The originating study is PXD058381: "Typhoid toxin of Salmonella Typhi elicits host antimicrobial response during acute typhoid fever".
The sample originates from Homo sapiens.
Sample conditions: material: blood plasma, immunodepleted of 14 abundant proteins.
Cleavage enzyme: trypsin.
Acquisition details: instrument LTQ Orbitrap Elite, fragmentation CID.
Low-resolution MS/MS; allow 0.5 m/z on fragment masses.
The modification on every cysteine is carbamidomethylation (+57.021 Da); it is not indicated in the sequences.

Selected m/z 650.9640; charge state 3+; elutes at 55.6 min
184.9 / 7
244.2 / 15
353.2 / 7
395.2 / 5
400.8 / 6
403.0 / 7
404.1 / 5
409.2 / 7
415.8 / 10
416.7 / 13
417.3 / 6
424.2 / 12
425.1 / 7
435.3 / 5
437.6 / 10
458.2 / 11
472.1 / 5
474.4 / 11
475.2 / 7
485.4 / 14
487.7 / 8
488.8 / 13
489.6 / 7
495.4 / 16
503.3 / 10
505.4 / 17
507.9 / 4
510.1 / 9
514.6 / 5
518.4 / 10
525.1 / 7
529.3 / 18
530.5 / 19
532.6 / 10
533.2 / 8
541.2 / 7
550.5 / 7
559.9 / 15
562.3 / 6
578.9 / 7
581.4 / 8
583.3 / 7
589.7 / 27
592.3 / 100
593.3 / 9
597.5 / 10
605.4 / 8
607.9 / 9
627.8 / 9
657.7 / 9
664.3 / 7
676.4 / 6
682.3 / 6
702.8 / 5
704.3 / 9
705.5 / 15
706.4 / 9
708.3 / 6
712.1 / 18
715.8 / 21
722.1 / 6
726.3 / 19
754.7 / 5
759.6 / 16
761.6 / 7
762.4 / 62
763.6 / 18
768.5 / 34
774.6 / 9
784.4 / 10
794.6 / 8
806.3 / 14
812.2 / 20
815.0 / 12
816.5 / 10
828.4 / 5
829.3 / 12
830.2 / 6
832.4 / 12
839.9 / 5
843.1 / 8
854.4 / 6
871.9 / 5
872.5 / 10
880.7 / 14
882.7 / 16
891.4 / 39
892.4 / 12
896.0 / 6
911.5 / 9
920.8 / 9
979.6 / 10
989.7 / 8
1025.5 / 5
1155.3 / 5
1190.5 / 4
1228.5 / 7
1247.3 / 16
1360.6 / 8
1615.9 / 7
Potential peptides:
1. LAACLEGNCAEGLGT(-18.01)NYR | 0.75
2. something else | 0.25
Precursor neutral mass: 1949.870 Da
Ion assignments: {"y5": 592.3, "y6": 705.5, "y6++": 353.2, "y7": 762.4, "y8": 891.4, "y13++": 712.1, "y14++": 768.5, "b5": 529.3, "b8": 829.3, "b9++": 495.4, "y3-NH3": 435.3, "b12-H2O": 1228.5, "y5 isotope": 593.3, "b8 isotope": 830.2, "y8 isotope": 892.4}